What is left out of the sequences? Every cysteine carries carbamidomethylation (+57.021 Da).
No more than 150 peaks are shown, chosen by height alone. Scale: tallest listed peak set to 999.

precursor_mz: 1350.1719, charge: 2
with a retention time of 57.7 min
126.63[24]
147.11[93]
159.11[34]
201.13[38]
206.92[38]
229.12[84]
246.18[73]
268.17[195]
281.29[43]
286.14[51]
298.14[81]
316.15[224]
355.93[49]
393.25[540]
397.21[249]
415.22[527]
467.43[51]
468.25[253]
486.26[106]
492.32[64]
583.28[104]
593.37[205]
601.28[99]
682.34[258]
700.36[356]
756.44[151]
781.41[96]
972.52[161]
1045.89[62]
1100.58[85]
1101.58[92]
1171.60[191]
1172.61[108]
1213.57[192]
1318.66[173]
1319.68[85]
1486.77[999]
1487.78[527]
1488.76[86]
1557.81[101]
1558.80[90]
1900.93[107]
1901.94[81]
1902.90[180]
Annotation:
m/z 1486.77: y13
m/z 393.25: y3
m/z 415.22: b4
m/z 1487.78: y13 iso1
m/z 700.36: b7
m/z 682.34: b7-H2O
m/z 397.21: b4-H2O
m/z 316.15: int. SVE
m/z 593.37: y5
m/z 268.17: b3-H2O
m/z 1213.57: b12
m/z 1171.60: y10
m/z 1318.66: y11
m/z 972.52: y8
m/z 756.44: y6
m/z 1172.61: y10 iso1
m/z 1900.93: y17
m/z 1557.81: y14
m/z 781.41: b8-H2O
m/z 147.11: y1
m/z 1101.58: y9 iso1
m/z 1558.80: y14 iso1
m/z 1100.58: y9
m/z 1319.68: y11 iso1
m/z 229.12: int. VE
m/z 1901.94: y17 iso1
m/z 298.14: int. SVE-H2O
m/z 246.18: y2
m/z 492.32: y4
m/z 286.14: int. VAD
m/z 201.13: int. TV
m/z 159.11: a2
First choice: VSVEVADVNDNAPAFAQSEYTVFVK - 0.98
PTMs: none; Elemental formula: C121H183N29O41; Calculated monoisotopic mass: 2698.3126 Da; Precursor error: +6.2 ppm; Bond coverage: 15 of 24

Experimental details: Sample: Homo sapiens. Fragmented by HCD.